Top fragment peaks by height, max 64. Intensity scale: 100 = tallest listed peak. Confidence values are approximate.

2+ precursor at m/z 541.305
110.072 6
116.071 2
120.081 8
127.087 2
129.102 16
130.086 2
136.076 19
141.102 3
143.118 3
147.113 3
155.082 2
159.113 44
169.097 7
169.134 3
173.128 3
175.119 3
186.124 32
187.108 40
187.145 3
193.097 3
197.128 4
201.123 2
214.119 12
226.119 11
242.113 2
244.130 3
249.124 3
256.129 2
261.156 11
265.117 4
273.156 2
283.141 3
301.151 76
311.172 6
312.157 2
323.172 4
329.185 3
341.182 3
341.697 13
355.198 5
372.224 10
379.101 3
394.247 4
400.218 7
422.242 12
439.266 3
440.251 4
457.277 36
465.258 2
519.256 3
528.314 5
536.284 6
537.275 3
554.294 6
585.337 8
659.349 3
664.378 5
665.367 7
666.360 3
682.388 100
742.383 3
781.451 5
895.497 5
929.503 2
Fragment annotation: 147.113 [y1]; 261.156 [y2]; 457.277 [y4]; 528.314 [y5]; 585.337 [y6]; 682.388 [y7]; 341.697 [y7^2]; 781.451 [y8]; 895.497 [y9]; 187.108 [b2]; 301.151 [b3]; 400.218 [b4]; 554.294 [b6]; 129.102 [y1-H2O]; 130.086 [y1-NH3]; 244.130 [y2-NH3]; 439.266 [y4-H2O]; 440.251 [y4-NH3]; 665.367 [y7-NH3]; 169.097 [b2-H2O]; 283.141 [b3-H2O]; 536.284 [b6-H2O]; 159.113 [a2]; 273.156 [a3]; 372.224 [a4]; 127.087 [internal PG-CO]; 155.082 [internal PG]; 169.134 [internal VP-CO]; 186.124 [internal VN-CO]; 197.128 [internal VP]; 214.119 [internal VN]; 226.119 [internal PGA]; 311.172 [internal NVP]; 323.172 [internal PGAP]; 422.242 [internal PGAPV]
Peptide call: SVNVPGAPVNK, probability 99%
Backbone bonds with an ion: 8 of 10
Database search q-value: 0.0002
Protein match: Uncharacterized protein (BJF96_g1840, A0A2J8DXG3)

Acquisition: The protease here was trypsin. The instrument was Q Exactive, and the fragmentation method was HCD.